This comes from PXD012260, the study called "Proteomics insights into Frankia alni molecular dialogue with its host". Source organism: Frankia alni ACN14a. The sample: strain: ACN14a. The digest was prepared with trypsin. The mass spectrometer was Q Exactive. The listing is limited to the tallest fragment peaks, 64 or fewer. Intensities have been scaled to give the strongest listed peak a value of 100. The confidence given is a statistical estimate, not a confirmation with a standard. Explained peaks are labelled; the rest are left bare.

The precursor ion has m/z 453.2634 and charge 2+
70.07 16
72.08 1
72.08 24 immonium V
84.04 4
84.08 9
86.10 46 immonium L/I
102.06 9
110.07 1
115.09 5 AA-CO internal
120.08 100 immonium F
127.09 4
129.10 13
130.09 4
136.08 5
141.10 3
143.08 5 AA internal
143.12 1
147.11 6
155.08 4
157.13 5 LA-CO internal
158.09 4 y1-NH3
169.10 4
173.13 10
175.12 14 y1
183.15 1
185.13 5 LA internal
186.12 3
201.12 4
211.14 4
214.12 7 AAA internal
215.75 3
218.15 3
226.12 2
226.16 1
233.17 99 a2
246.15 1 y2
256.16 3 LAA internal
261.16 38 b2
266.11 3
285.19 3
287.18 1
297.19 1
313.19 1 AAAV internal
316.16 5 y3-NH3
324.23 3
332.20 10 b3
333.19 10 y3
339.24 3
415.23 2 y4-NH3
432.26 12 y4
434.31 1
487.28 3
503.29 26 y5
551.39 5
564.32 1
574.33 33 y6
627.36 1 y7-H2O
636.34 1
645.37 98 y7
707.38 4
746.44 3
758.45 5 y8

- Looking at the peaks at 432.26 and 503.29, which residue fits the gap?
  The interval measures 71.03 and matches alanine (A), residue mass 71.04.

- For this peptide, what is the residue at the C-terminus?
  Arginine (R)

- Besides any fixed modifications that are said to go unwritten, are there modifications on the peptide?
  No, none.

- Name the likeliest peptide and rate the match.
  * FLAAAVSAR 0.99

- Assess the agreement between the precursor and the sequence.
  Error -0.9 ppm vs. calculated m/z 453.2638.

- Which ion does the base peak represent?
  The m/z 120.08 peak is immonium F, meaning the immonium ion of phenylalanine.

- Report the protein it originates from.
  Methyltransferase (O-methyltransferase) (FRAAL6092, Q0RCV8), residues 51 to 59.